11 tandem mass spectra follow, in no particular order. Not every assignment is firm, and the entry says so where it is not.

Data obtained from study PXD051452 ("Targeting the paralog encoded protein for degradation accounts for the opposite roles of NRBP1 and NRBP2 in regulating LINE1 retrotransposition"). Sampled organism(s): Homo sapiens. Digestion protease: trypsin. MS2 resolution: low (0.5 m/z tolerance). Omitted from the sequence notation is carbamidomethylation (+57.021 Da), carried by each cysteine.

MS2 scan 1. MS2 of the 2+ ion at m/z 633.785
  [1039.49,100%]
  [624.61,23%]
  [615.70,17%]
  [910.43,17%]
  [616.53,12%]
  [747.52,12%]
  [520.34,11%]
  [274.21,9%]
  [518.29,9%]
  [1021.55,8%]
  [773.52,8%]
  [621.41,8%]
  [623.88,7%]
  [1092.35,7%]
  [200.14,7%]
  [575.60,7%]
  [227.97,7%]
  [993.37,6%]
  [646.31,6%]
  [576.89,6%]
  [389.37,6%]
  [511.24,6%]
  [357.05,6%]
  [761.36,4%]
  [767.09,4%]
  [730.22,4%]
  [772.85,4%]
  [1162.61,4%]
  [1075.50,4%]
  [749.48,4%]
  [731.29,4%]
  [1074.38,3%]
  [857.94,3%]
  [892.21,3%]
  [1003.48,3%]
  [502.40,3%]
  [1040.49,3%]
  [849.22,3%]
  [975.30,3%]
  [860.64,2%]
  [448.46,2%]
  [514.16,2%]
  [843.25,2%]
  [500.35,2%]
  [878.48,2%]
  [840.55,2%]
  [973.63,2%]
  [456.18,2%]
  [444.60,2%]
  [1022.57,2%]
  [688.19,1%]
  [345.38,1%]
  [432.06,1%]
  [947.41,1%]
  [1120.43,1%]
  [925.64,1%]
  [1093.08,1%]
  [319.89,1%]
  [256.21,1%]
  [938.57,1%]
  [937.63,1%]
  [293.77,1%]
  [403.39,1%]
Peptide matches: {"NIEM[+31.9898]TQEDVR": 0.90}
Interpreted peaks: 200.14 a2, 227.97 b2, 274.21 y2, 357.05 b3, 389.37 y3, 500.35 y4-H2O, 502.40 b4-H2O, 518.29 y4, 520.34 b4 or y8^2, 576.89 y9^2, 621.41 b5, 624.61 parent-H2O^2, 646.31 y5, 747.52 y6, 749.48 b6, 878.48 b7, 910.43 y7, 975.30 b8-H2O, 993.37 b8, 1021.55 y8-H2O, 1039.49 y8, 1040.49 y8+i, 1074.38 b9-H2O, 1075.50 b9-NH3, 1092.35 b9

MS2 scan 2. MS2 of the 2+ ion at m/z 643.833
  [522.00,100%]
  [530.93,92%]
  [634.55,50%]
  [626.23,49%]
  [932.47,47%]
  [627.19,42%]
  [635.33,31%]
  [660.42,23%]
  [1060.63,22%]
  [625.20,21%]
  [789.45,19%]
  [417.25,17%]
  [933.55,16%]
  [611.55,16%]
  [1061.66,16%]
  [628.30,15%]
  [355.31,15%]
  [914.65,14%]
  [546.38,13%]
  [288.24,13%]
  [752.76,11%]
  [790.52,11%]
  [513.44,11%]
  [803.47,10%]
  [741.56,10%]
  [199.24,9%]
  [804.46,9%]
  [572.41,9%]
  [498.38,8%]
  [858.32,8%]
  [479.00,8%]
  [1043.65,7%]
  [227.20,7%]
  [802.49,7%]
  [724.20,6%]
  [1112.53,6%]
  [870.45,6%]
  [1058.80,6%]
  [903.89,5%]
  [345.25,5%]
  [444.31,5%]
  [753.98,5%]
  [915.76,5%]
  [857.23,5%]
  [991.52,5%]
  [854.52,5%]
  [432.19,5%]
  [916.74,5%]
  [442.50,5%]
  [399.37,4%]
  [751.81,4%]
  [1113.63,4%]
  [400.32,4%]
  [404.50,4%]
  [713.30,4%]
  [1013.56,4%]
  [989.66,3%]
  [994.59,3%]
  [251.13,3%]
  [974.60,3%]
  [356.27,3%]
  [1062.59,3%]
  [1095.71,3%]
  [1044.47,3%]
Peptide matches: {"LLQE[+14.0157]ENEELR": 0.85}
Interpreted peaks: 199.24 a2, 227.20 b2, 288.24 y2, 355.31 b3, 356.27 b3+i, 399.37 y3-H2O, 417.25 y3, 498.38 b4, 522.00 y8-H2O^2, 530.93 y8^2, 546.38 y4, 634.55 parent-H2O^2, 660.42 y5, 741.56 b6, 789.45 y6, 790.52 y6+i, 870.45 b7, 932.47 y7, 933.55 y7+i, 1060.63 y8, 1061.66 y8+i, 1095.71 b9-NH3, 1112.53 b9, 1113.63 b9+i

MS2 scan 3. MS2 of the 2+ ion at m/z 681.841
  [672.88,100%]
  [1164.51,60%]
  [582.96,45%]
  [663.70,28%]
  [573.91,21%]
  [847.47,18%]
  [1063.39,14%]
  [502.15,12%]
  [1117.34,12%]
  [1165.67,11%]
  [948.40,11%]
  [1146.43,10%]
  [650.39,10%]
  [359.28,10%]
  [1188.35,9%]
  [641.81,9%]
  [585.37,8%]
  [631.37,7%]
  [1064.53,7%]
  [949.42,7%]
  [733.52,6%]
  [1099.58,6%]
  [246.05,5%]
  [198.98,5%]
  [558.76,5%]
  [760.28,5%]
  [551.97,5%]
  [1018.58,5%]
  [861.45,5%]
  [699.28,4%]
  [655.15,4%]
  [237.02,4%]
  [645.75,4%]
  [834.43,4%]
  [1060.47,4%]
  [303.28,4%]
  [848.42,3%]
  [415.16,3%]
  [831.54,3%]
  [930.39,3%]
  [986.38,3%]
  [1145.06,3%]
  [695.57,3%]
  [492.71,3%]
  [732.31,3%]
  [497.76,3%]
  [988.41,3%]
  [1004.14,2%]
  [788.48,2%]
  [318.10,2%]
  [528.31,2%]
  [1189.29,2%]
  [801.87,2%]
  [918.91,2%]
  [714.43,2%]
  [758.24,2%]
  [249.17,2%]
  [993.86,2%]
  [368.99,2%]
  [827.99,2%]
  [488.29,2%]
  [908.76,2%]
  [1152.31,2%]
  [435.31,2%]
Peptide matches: {"VVTDTDETE[+14.0157]LAR": 0.90}
Interpreted peaks: 198.98 b2, 246.05 y2, 359.28 y3, 415.16 b4, 502.15 y4, 573.91 y10-H2O^2, 582.96 y10^2, 585.37 y5-H2O, 631.37 b6, 672.88 parent-H2O^2, 714.43 y6-H2O, 760.28 b7, 847.47 y7, 848.42 y7+i, 861.45 b8, 930.39 y8-H2O, 948.40 y8, 949.42 y8+i, 986.38 b9-H2O, 1063.39 y9, 1064.53 y9+i, 1117.34 b10, 1146.43 y10-H2O, 1164.51 y10, 1165.67 y10+i, 1188.35 b11, 1189.29 b11+i

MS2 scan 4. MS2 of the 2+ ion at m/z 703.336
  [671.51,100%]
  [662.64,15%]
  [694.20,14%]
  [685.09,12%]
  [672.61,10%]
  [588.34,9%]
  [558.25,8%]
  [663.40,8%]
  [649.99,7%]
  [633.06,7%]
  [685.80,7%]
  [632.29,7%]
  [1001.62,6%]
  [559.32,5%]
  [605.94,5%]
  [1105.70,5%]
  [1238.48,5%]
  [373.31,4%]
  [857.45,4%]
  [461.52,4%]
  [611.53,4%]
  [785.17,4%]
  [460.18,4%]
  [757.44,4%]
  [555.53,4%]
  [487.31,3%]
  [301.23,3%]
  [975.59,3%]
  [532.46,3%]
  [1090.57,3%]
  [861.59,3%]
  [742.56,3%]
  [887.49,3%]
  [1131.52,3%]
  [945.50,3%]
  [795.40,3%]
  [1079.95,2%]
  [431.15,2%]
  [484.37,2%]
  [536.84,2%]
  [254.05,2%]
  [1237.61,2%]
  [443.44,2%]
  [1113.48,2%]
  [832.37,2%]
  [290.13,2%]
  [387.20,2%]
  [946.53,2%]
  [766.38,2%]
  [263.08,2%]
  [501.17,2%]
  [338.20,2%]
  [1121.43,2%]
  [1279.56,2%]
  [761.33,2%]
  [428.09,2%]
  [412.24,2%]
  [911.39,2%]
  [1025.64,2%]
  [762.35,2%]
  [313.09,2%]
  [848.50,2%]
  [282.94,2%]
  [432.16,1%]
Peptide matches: unknown

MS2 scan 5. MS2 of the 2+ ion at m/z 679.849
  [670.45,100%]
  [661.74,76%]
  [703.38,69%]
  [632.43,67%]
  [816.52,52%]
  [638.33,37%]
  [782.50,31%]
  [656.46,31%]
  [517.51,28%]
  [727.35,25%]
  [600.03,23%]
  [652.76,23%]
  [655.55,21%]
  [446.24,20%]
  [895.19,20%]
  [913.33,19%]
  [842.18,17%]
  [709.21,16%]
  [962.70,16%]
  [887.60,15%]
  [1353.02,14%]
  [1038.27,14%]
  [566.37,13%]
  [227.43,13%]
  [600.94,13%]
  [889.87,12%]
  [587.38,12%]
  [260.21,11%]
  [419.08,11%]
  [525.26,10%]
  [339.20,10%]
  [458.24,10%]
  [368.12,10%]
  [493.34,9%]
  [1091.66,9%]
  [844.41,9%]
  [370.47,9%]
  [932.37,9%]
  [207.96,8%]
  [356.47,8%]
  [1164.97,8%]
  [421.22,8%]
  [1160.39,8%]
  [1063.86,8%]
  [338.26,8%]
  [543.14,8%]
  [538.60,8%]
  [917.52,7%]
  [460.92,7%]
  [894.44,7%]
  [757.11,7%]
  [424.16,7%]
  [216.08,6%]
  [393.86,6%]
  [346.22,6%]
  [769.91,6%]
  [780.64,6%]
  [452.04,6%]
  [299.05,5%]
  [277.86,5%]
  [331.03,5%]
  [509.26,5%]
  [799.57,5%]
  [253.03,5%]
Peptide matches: {"ASLEAAIADAE[+14.0157]QR": 0.90}
Interpreted peaks: 446.24 y3, 517.51 y4, 525.26 b6-H2O, 543.14 b6, 632.43 y5, 638.33 b7-H2O, 656.46 b7, 670.45 parent-H2O^2, 703.38 y6, 727.35 b8, 799.57 y7-NH3, 816.52 y7, 887.60 y8, 913.33 b10

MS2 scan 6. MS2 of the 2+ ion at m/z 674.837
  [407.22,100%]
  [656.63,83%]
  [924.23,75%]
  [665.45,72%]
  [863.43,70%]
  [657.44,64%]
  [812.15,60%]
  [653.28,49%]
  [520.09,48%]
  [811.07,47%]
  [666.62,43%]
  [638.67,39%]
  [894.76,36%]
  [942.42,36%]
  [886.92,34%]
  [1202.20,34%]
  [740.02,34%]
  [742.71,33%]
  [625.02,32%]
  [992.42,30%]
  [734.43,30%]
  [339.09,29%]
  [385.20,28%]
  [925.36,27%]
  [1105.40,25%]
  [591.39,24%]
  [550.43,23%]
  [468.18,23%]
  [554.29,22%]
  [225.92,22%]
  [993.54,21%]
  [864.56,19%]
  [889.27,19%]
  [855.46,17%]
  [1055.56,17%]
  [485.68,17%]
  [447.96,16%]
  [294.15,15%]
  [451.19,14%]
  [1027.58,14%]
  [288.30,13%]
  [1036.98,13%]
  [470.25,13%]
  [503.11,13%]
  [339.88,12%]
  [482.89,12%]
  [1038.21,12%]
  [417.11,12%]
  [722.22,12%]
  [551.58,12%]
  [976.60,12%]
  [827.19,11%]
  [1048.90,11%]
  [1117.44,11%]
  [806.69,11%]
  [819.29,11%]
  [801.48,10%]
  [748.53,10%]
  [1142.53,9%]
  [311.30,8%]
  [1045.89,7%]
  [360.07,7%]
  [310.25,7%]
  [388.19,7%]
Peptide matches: {"ENLEEE[+14.0157]AIIM[+15.9949]K": 0.85}
Interpreted peaks: 294.15 y2, 339.09 b3-H2O, 407.22 y3, 468.18 b4-H2O, 520.09 y4, 591.39 y5, 665.45 parent-H2O^2, 734.43 y6, 863.43 y7, 864.56 y7+i, 942.42 b8, 992.42 y8, 993.54 y8+i, 1055.56 b9, 1105.40 y9

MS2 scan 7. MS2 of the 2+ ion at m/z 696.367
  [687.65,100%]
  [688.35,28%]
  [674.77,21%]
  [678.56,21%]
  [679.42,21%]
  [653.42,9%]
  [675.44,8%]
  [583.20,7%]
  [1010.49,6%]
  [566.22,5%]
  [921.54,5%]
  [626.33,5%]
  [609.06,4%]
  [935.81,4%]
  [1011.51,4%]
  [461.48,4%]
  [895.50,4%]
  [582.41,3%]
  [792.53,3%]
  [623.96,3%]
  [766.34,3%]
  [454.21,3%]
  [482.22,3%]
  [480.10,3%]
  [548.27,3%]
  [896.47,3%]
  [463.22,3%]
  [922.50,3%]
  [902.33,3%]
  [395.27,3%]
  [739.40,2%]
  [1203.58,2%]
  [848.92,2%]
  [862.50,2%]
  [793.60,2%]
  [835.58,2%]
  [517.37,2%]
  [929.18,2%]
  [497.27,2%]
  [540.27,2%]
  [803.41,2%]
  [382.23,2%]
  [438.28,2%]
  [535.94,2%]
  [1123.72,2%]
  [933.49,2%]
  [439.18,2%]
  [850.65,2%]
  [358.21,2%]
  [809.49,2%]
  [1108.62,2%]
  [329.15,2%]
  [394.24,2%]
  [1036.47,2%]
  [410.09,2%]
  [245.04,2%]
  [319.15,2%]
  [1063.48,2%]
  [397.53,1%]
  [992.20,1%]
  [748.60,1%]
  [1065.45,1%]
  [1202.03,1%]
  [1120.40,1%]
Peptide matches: {"[+26.0157]-QNLDEILQQHK": 0.85}
Interpreted peaks: 382.23 b3, 394.24 y3-H2O, 395.27 y3-NH3, 497.27 b4, 540.27 y4, 626.33 b5, 653.42 y5, 687.65 parent-H2O^2, 688.35 parent-NH3^2, 739.40 b6, 895.50 y7, 1010.49 y8, 1011.51 y8+i, 1123.72 y9

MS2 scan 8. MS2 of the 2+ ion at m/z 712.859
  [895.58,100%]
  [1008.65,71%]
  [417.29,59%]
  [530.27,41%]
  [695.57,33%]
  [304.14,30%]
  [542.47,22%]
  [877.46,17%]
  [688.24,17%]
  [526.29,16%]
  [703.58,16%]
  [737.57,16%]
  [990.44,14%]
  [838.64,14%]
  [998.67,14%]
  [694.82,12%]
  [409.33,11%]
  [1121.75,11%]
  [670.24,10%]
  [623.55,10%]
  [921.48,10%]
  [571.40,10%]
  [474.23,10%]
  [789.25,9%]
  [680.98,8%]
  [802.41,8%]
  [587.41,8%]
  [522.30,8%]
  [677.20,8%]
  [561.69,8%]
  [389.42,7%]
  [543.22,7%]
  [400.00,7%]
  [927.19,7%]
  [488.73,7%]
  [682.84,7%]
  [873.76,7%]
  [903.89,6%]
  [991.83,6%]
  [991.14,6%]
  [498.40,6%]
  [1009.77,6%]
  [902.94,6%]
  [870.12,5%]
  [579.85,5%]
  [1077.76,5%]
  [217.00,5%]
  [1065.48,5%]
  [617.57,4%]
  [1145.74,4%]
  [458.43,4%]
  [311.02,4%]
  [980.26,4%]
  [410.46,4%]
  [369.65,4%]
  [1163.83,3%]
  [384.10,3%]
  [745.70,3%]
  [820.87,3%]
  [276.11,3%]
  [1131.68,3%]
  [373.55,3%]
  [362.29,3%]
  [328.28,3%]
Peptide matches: {"[+26.0157]-YNILGTNTIM[+15.9949]DK": 0.90}
Interpreted peaks: 304.14 b2, 389.42 a3, 409.33 y3, 410.46 y3+i, 417.29 b3, 522.30 y4, 530.27 b4, 587.41 b5, 623.55 y5, 737.57 y6, 802.41 b7, 838.64 y7, 877.46 y8-H2O, 895.58 y8, 998.67 b9-H2O, 1008.65 y9, 1009.77 y9+i, 1121.75 y10, 1145.74 b10-H2O, 1163.83 b10

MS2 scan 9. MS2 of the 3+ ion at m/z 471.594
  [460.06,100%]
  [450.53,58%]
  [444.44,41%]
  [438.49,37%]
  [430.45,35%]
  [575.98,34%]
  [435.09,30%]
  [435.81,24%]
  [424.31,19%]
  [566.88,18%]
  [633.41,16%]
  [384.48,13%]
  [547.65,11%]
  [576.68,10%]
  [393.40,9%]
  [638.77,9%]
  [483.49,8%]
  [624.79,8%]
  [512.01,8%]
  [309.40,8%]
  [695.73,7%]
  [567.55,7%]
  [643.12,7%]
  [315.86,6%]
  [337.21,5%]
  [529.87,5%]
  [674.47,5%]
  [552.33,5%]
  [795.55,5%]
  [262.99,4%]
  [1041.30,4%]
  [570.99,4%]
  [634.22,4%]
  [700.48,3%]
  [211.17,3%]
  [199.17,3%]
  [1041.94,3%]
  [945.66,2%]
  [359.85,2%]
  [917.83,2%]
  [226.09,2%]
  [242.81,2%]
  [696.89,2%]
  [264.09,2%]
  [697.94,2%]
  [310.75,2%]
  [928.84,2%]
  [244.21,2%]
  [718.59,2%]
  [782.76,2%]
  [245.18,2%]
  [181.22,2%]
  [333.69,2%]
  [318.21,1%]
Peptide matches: {"M[+15.9949]N[+0.9840]GQNRPLIKPK": 0.98}
Interpreted peaks: 226.09 y2-H2O, 244.21 y2, 262.99 b2, 384.48 y10^3, 483.49 y8^2, 547.65 y9^2, 575.98 y10^2, 576.68 b10-H2O^2 or b10-NH3^2, 624.79 b11-H2O^2 or y11-NH3^2, 633.41 y11^2

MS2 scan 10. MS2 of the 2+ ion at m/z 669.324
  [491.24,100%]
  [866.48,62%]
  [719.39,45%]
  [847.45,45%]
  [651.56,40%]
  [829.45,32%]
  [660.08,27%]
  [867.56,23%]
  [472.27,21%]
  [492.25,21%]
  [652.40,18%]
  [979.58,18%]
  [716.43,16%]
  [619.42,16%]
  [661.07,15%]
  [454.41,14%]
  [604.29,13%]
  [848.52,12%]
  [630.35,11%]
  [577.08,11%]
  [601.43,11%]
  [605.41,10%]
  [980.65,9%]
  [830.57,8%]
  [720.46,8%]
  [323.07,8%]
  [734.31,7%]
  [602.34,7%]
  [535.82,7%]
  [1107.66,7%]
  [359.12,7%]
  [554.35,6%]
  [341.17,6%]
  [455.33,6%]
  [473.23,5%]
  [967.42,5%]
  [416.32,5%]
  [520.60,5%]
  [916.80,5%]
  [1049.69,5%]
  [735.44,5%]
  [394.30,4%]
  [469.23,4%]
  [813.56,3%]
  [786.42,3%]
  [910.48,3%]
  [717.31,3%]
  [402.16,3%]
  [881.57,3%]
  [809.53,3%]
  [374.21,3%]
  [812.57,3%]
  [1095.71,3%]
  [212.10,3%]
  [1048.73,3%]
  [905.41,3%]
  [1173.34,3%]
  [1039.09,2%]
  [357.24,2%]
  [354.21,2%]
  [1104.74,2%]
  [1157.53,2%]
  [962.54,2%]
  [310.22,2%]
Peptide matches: {"[+42.0106]-TSQLFDLPCSK": 0.80}
Interpreted peaks: 341.17 b3-H2O, 359.12 b3, 394.30 y3, 454.41 b4-H2O, 472.27 b4, 491.24 y4, 492.25 y4+i, 554.35 y9^2, 601.43 b5-H2O, 604.29 y5, 619.42 b5, 716.43 b6-H2O, 719.39 y6, 720.46 y6+i, 734.31 b6, 735.44 b6+i, 829.45 b7-H2O, 830.57 b7-H2O+i, 847.45 b7, 848.52 b7+i, 866.48 y7, 867.56 y7+i, 962.54 y8-NH3, 979.58 y8, 980.65 y8+i, 1107.66 y9

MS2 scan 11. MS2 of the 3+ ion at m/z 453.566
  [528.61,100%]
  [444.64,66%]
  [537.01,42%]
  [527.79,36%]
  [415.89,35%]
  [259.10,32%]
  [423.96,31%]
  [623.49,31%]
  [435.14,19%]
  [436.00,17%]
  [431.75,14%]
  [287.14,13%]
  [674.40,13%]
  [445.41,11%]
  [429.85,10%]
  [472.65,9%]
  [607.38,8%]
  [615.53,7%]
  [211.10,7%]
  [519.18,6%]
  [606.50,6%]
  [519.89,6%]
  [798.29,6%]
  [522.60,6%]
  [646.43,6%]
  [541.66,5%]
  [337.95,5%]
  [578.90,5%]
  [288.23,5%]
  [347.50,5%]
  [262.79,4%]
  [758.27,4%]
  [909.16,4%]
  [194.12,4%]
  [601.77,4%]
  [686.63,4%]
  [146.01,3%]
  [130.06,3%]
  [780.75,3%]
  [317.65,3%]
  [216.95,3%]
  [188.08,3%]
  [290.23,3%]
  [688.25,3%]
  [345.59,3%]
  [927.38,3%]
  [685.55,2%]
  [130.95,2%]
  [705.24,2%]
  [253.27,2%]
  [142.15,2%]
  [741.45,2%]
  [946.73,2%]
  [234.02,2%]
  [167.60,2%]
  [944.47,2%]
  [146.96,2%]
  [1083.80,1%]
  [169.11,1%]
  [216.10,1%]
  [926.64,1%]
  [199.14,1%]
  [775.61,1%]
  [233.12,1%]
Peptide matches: {"[+26.0157]-IFQGNVHNFEK": 0.80}
Interpreted peaks: 130.06 y1-NH3, 259.10 a2, 287.14 b2, 337.95 y5^2, 435.14 y7-H2O^2, 444.64 y7^2, 472.65 y8^2, 519.18 y4-H2O, 527.79 y9-H2O^2, 537.01 y9^2, 674.40 y5, 685.55 b6, 944.47 y8